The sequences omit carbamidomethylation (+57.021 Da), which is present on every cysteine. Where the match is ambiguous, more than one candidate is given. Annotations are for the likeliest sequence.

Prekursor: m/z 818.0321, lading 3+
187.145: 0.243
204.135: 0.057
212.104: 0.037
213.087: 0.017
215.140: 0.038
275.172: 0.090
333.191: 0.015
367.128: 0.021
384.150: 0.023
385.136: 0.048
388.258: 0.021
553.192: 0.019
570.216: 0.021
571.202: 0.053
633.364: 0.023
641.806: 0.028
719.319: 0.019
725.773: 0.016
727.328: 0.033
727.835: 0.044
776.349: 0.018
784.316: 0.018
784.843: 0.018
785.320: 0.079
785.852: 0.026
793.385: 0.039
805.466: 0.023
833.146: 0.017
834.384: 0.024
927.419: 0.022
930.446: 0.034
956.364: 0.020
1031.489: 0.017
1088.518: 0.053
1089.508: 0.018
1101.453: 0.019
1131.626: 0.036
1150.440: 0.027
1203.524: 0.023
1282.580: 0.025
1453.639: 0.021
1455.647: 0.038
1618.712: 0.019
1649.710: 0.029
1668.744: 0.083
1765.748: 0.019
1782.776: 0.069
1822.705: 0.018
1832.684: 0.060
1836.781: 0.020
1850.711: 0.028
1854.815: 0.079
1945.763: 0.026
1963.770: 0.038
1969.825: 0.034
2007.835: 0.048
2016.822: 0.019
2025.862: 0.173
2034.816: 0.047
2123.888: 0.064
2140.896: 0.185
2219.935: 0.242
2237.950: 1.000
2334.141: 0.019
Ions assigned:
- 204.135: y2 +GK
- 275.172: y3 +A
- 388.258: y4 +I
- 633.364: y7 +SGT
- 793.385: y8 +C
- 930.446: y9 +H
- 1031.489: y10 +T
- 1088.518: y11 +G
- 1282.580: y13 +GH
- 641.806: y13++
- 1453.639: y15 +GN
- 727.328: y15++
- 784.843: y16++ +D
- 834.384: y17++ +V
- 1782.776: y18 +D
- 927.419: y19++ +A
- 2025.862: y21 +GD
- 2140.896: y22 +N(+0.98)
- 2237.950: y23 +P
- 215.140: b2 +TI
- 785.320: b8
- 1963.770: b20
- 776.349: y8-NH3
- 1765.748: y18-NH3
- 1836.781: y19-NH3
- 2007.835: y21-H2O
- 2123.888: y22-NH3
- 2219.935: y23-H2O
- 1945.763: b20-H2O
- 187.145: a2
- 213.087: PN(+0.98) internal
- 385.136: PN(+0.98)GD internal
- 571.202: PN(+0.98)GDAD internal
- 727.835: y15++ iso1
First choice: TIPN(+0.98)GDADVDGNGHGTHCSGTIAGK (90%)
Formula: C98H154N32O40S; Mass error: +1.0 ppm; Matched intensity: 77%; Bond coverage: 18 of 24; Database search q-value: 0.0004; Taxon: Sordaria macrospora; Observed mass: 2451.074 Da; Order not fixed by the main ion series: T1-I2, G5-D6, G11-N12, G13-H14, S19-G20, G24-K25

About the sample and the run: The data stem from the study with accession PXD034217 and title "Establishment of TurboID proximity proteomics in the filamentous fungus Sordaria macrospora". The biological material was derived from Sordaria macrospora. The sample: material: mycelium; medium: Sordaria Westergaard's medium with 50 nM biotin and 40 mg/L arginine; time: 4 days growth; treatment: biotin boost 10 µM, 30 min; extract: biotin affinity purification (Strep-Tactin). Proteolysis was carried out with trypsin. The data come from Q Exactive HF. Peaks come from MaxQuant's processed lists, in which most multiply charged fragments are given as 1+.